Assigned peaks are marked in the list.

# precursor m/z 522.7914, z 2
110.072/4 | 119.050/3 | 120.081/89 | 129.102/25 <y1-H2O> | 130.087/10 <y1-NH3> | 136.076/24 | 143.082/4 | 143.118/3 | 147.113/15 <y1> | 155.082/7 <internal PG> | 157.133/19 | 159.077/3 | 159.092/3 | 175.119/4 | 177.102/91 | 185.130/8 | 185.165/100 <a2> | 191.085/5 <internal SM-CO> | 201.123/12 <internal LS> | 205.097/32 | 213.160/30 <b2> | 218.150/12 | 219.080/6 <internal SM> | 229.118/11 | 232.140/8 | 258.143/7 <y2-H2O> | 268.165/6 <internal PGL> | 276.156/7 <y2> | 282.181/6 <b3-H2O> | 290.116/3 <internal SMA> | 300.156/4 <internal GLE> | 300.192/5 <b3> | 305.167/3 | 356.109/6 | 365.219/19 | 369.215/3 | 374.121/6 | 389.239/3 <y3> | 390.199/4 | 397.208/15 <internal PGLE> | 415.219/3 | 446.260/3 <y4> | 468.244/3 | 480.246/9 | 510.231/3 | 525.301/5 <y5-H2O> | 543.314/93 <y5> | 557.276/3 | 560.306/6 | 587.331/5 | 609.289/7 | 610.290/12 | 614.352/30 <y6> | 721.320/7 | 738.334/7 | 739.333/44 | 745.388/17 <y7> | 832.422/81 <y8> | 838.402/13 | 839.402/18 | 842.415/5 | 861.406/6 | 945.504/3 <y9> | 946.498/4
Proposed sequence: VLSMAPGLEK
Probability correct: 99%
Elemental formula: C46H81N11O14S
Monoisotopic mass: 1043.5685 Da
Precursor error: -0.3 ppm
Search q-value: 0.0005
Protein match: sulfate adenylyltransferase (BRADI_5g01950v3, I1IVU3)
Protein positions: 392-401
Residues the ladder does not order: none

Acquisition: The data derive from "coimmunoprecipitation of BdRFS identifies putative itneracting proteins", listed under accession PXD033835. The sample under study is from Brachypodium distachyon. Conditions of this sample: material: leaf; health: healthy; extract: co-immunoprecipitation eluate, in-gel trypsin digest. The proteins underwent trypsin digestion. Acquired on Q Exactive HF. Multiply charged fragments may be listed at their singly charged m/z, since the data were charge-deconvoluted.